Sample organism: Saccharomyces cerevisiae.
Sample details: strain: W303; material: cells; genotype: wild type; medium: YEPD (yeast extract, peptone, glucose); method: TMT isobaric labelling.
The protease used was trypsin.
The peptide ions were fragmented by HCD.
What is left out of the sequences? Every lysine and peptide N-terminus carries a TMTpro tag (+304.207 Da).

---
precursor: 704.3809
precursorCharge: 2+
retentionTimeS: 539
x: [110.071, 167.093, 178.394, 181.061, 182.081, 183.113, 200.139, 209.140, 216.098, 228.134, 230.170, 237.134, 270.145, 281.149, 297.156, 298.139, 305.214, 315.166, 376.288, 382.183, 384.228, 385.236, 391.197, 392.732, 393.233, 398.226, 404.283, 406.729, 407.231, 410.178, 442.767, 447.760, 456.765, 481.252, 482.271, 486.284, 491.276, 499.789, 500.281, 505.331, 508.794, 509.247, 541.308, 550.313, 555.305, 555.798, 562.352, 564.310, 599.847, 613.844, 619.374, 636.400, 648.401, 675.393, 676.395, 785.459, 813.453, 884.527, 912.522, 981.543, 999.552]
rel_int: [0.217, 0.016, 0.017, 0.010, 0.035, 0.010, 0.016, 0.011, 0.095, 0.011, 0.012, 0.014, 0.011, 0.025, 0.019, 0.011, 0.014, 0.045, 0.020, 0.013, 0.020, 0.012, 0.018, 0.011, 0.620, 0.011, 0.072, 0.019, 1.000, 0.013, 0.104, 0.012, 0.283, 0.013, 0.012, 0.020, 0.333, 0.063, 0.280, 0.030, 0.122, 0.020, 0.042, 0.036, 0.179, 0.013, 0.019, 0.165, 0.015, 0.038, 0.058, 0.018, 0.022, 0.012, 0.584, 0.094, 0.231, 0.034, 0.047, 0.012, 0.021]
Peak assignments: 182.081: y1+, 281.149: y2+, 404.283: b1+, 505.331: b2+, 562.352: b3+, 619.374: b4+, 676.395: b5+, 813.453: b6+, 407.231: b6++, 912.522: b7+, 456.765: b7++, 999.552: b8+, 500.281: b8++, 564.310: b9++, 613.844: b10++, 391.197: y3-H2O+, 398.226: b6-H2O++, 447.760: b7-H2O++, 981.543: b8-H2O+, 491.276: b8-H2O++, 555.305: b9-H2O++, 555.798: b9-NH3++, 376.288: a1+, 648.401: a5+, 785.459: a6+, 884.527: a7+, 200.139: internal-QV-CO, 209.140: internal-HV-CO, 216.098: internal-SQ, 228.134: internal-QV, 237.134: internal-HV, 297.156: internal-VSQ-H2O, 315.166: internal-VSQ, 110.071: immonium H, 305.214: tag ion
Best hit: VTGGGHVSQVY
Confidence: near certain
Formula: C56[13C]7H99N15[15N]2O19 | Theoretical neutral mass: 1406.7479 Da | Mass error: -0.4 ppm | Cleavages seen: 10 of 10 | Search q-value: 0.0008 | Protein: Small ribosomal subunit protein uS9A (RPS16A, P0CX51) | Precursor neutral mass: 1406.747 Da | Order not fixed by the main ion series: none